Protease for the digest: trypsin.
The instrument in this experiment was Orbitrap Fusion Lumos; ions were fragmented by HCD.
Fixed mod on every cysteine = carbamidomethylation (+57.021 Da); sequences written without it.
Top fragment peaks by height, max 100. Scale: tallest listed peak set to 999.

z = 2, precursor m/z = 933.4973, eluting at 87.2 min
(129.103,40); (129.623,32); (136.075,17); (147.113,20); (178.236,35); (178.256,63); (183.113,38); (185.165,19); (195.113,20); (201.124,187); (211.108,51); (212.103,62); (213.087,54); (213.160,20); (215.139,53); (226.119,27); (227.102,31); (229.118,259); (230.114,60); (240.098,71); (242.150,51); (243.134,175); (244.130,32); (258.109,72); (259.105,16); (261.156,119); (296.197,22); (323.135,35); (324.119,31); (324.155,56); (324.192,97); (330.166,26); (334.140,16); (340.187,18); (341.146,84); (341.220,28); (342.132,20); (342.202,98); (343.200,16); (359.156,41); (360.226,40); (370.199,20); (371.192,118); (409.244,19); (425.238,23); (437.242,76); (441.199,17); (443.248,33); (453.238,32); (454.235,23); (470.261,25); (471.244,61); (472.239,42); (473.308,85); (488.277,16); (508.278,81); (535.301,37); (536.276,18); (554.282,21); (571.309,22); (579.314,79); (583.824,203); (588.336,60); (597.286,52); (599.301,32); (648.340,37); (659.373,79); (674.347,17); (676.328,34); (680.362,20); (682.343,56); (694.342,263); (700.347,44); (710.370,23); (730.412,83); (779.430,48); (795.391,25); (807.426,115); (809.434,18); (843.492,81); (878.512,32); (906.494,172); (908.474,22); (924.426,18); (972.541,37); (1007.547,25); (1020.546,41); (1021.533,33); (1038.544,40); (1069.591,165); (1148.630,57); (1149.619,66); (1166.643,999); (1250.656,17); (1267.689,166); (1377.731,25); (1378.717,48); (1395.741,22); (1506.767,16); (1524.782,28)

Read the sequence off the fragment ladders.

Precursor (2+) at m/z 933.4973: neutral mass 1864.980 Da.

From a start of water plus a proton (19.018), the y ions read from the C-terminal end:
y1 147.113: +128.095 = K
y2 261.156: +114.043 = N
y3 360.226: +99.070 = V
y4 473.308: +113.082 = L/I
y5 588.336: +115.028 = D
y6 659.373: +71.037 = A
y7 730.412: +71.039 = A
y8 843.492: +113.080 = L/I
y9 972.541: +129.049 = E
y10 1069.591: +97.050 = P
y11 1166.643: +97.052 = P
y12 1267.689: +101.046 = T
y13 1395.741: +128.052 = Q
y14 1524.782: +129.041 = E
What is left from the last y ion to MH+: 341.21 = a stretch of undetermined residues

b fragments, read from the N-terminus, starting with one proton (1.007):
b2 229.118: +228.111 = a mass that would fit D + L/I, or E + V, or M + P
b3 342.202: +113.084 = L/I
b4 471.244: +129.042 = E
b5 599.301: +128.057 = Q
b6 700.347: +101.046 = T
b? 1506.767: +806.420 = a stretch of undetermined residues
Interval from the last b ion to the full peptide (MH+ less H2O): 341.21 = a stretch of undetermined residues

The steps fix [gap 228.111]LEQTPPELAADLVNK, where a mass stands for residues that they leave open. I and L are not distinguished.

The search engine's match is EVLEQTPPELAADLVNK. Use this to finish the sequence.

228.111 Da is EV, whose residues add up to 228.111.
Whole peptide: calculated 1864.978 Da, measured 1864.980.

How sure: almost certain, 99%
Ions assigned:
mz,ion
1166.643,y11
229.118,b2
583.824,y11 2+
201.124,a2
243.134,internal LE
1267.689,y12
1069.591,y10
261.156,y2
371.192,internal LEQ
342.202,b3
324.192,b3-H2O
473.308,y4
341.146,internal EQT-H2O
730.412,y7
508.278,internal PPELA
843.492,y8
659.373,y6
579.314,internal PPELAA
437.242,internal PPEL
258.109,internal EQ
240.098,internal EQ-H2O
1149.619,y11-NH3
212.103,internal QT-H2O
471.244,b4
230.114,internal QT
588.336,y5
1148.630,y11-H2O
682.343,b6-H2O
324.155,internal PPE
215.139,internal LE-CO
597.286,internal PELAAD
211.108,b2-H2O
1378.717,y13-NH3
700.347,b6
472.239,internal LEQT
359.156,internal EQT
129.103,y1-H2O
360.226,y3
535.301,y10 2+
972.541,y9
443.248,a4
244.130,y2-NH3
453.238,b4-H2O
599.301,b5
227.102,internal PE
1524.782,y14
470.261,internal VLEQ
1377.731,y13-H2O
571.309,y5-NH3
1395.741,y13
147.113,y1
213.160,internal VL
195.113,internal PP
185.165,internal VL-CO
340.187,internal PEL
1250.656,y12-NH3
343.200,y3-NH3
1506.767,b14